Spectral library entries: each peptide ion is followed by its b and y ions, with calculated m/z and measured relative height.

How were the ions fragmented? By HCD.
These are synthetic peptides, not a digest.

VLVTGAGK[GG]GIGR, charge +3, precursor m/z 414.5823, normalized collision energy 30
175.119[10] "y1"
213.160[89] "b2"
232.140[37] "y2"
312.228[3] "b3"
322.696[14] "y5^2+"
345.224[11] "y3"
351.206[22] "y6^2+"
386.725[33] "y7^2+"
402.246[100] "y4"
415.236[38] "y8^2+"
449.261[1] "b9^2+"
465.759[86] "y9^2+"
505.803[1] "b10^2+"
515.294[17] "y10^2+"
534.314[1] "b11^2+"
571.836[3] "y11^2+"
644.384[16] "y5"
701.405[54] "y6"
772.442[23] "y7"
829.464[77] "y8"
930.512[46] "y9"
1029.580[1] "y10"

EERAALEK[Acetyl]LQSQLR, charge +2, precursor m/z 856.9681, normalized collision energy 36
175.119[66] "y1"
259.092[3] "b2"
288.203[11] "y2"
415.194[27] "b3"
416.262[3] "y3"
485.254[13] "b8^2+"
503.294[19] "y4"
557.268[6] "b5"
631.352[23] "y5"
670.352[17] "b6"
727.926[56] "y12^2+"
744.436[28] "y6"
792.447[100] "y13^2+"
799.394[36] "b7"
914.542[46] "y7"
969.500[37] "b8"
1043.584[48] "y8"
1082.584[26] "b9"
1156.668[47] "y9"
1210.643[20] "b10"
1227.706[42] "y10"
1297.675[4] "b11"
1298.743[53] "y11"
1425.733[11] "b12"
1538.817[9] "b13"

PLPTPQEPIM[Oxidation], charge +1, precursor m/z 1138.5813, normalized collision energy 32
166.053[18] "y1"
211.144[28] "b2"
279.137[11] "y2"
376.190[100] "y3"
409.245[18] "b4"
505.233[17] "y4"
730.344[92] "y6"
763.398[44] "b7"
831.392[9] "y7"
928.444[44] "y8"

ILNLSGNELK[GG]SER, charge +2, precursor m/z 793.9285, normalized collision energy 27
175.119[6] "y1"
227.175[21] "b2"
304.162[4] "y2"
341.218[54] "b3"
391.194[20] "y3"
454.302[8] "b4"
523.765[2] "y8^2+"
541.334[4] "b5"
567.281[7] "y9^2+"
623.823[9] "y10^2+"
633.331[13] "y4"
680.844[30] "y11^2+"
712.399[2] "b7"
737.386[14] "y12^2+"
746.416[16] "y5"
841.441[4] "b8"
875.458[10] "y6"
954.525[2] "b9"
989.501[13] "y7"
1046.522[56] "y8"
1133.555[100] "y9"
1196.663[4] "b10"
1246.639[24] "y10"
1360.682[31] "y11"
1473.766[2] "y12"

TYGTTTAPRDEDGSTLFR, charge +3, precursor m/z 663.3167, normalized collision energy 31
175.119[3] "y1"
265.118[11] "b2"
322.140[4] "b3"
646.815[7] "y11^2+"
680.373[9] "y6"
682.334[6] "y12^2+"
732.857[13] "y13^2+"
783.381[18] "y14^2+"
833.905[10] "y15^2+"
862.416[100] "y16^2+"
924.442[2] "y8"
943.948[5] "y17^2+"
1039.469[1] "y9"

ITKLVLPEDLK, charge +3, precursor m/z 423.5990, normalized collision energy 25
147.113[4] "y1"
215.139[4] "b2"
260.197[21] "y2"
278.197[3] "b5^2+"
301.163[38] "y5^2+"
334.739[4] "b6^2+"
343.234[5] "b3"
357.705[3] "y6^2+"
375.224[6] "y3"
456.318[8] "b4"
504.266[7] "y4"
527.829[4] "y9^2+"
555.386[35] "b5"
578.353[11] "y10^2+"
601.319[100] "y5"
668.471[7] "b6"
714.403[6] "y6"
813.472[4] "y7"
926.556[5] "y8"

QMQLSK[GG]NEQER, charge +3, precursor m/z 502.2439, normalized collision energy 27
175.119[14] "y1"
260.106[18] "b2"
304.162[19] "y2"
388.165[8] "b3"
432.220[58] "y3"
459.225[36] "y6^2+"
501.249[10] "b4"
502.741[100] "y7^2+"
559.283[38] "y8^2+"
561.263[65] "y4"
623.313[11] "y9^2+"
675.306[97] "y5"
688.833[10] "y10^2+"
917.444[9] "y6"
1004.476[12] "y7"

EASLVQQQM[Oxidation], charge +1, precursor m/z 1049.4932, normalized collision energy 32
166.053[100] "y1"
288.119[51] "b3"
294.112[93] "y2"
401.203[75] "b4"
422.170[72] "y3"
500.271[54] "b5"
550.229[51] "y4"
628.330[29] "b6"
649.297[20] "y5"
756.389[26] "b7"
884.447[12] "b8"

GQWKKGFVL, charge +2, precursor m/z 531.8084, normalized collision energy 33
132.102[83] "y1"
186.087[100] "b2"
231.170[29] "y2"
372.167[11] "b3"
416.727[5] "b7^2+"
439.268[32] "y7^2+"
466.261[19] "b8^2+"
503.298[17] "y8^2+"
563.355[36] "y5"
628.357[4] "b5"
685.378[9] "b6"
691.450[47] "y6"
832.446[31] "b7"
877.529[75] "y7"

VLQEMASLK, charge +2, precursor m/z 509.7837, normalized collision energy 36
147.113[36] "y1"
213.160[41] "b2"
260.197[28] "y2"
275.157[4] "y5^2+"
341.218[6] "b3"
347.229[64] "y3"
403.707[2] "y7^2+"
418.266[61] "y4"
470.261[2] "b4"
549.307[67] "y5"
678.349[88] "y6"
806.408[100] "y7"
919.492[37] "y8"